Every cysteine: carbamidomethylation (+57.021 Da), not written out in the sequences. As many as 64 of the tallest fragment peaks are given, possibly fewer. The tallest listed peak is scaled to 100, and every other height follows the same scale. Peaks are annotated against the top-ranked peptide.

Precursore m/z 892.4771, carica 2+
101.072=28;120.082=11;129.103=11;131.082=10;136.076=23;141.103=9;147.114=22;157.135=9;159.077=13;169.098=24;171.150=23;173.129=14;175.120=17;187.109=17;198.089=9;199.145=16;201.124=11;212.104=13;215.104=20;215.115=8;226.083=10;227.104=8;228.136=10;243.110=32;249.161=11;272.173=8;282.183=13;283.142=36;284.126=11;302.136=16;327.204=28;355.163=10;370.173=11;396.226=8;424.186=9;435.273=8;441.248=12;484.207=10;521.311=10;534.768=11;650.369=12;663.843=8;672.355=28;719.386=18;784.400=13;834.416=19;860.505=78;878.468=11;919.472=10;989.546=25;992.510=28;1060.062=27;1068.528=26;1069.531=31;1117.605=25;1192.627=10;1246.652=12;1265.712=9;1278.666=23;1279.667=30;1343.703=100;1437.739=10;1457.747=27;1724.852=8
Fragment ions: 175.120 -> y1 +R; 435.273 -> y3 +FL; 650.369 -> y5 +SQ; 860.505 -> y7 +PL; 989.546 -> y8 +E; 1117.605 -> y9 +Q; 1246.652 -> y10 +E; 1343.703 -> y11 +P; 672.355 -> y11++; 1457.747 -> y12 +N; 199.145 -> b2 +VV; 327.204 -> b3 +Q; 441.248 -> b4 +N; 663.843 -> y11-NH3++; 784.400 -> y13-H2O++; 171.150 -> a2; 355.163 -> int. PEQ; 484.207 -> int. PEQE; 101.072 -> Imm-Q; 120.082 -> Imm-F
Rank 1: VVQNPEQEPLSQFLR
Match confidence: 0.99
Calculated mass: 1782.9264 Da
Precursor mass error: +7.4 ppm
Explained intensity: 42%
Bond coverage: 10 of 14
Protein match: Protein POF1B (POF1B, Q8WVV4)
Protein positions: 140-154
Species: Homo sapiens
Residues the ladder does not order: P9-L10, S11-Q12, F13-L14

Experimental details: Species sampled: Homo sapiens. Conditions of this sample: material: saliva; clinical group: healthy; fraction: 5. Fragmentation was carried out by HCD.